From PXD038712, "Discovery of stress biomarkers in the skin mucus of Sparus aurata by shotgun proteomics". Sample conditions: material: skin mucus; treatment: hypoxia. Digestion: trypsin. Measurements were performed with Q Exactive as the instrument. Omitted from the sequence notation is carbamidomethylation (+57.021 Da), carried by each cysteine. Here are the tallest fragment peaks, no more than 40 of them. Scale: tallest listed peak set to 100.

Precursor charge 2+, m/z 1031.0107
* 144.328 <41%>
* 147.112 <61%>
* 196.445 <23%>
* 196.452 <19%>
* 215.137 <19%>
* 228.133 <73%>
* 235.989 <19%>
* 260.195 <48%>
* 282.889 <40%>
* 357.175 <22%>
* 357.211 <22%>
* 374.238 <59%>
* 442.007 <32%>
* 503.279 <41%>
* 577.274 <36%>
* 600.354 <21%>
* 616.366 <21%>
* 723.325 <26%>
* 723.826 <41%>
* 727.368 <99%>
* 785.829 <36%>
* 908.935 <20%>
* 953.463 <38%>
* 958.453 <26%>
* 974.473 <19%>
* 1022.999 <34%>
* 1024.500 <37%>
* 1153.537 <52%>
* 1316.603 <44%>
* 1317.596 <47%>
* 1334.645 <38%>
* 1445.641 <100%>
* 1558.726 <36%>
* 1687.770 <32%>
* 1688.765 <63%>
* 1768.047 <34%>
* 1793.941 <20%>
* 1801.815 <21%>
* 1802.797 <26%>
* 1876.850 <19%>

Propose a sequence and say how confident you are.
VQVERDPEAEYEIENLK
Confidence: near certain, 99%

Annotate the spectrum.
147.112 y1 +K, 260.195 y2 +L, 374.238 y3 +N, 503.279 y4 +E, 616.366 y5 +I, 1334.645 y11, 228.133 b2 +VQ, 727.368 b6, 953.463 b8 +PE, 1024.500 b9 +A, 1153.537 b10 +E, 577.274 b10++, 1316.603 b11 +Y, 1445.641 b12 +E, 723.325 b12++, 1558.726 b13 +I, 1687.770 b14 +E, 1801.815 b15 +N, 357.211 y3-NH3, 908.935 y15-NH3++, 357.175 internal-QVE, 723.826 b12++ M+1, 1317.596 b11 M+1, 1688.765 b14 M+1

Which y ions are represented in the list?
y1, y2, y3, y4, y5 and y11.

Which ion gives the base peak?
m/z 1445.641 = b12; the first 12 residues (VQVERDPEAEYE), charge 1+.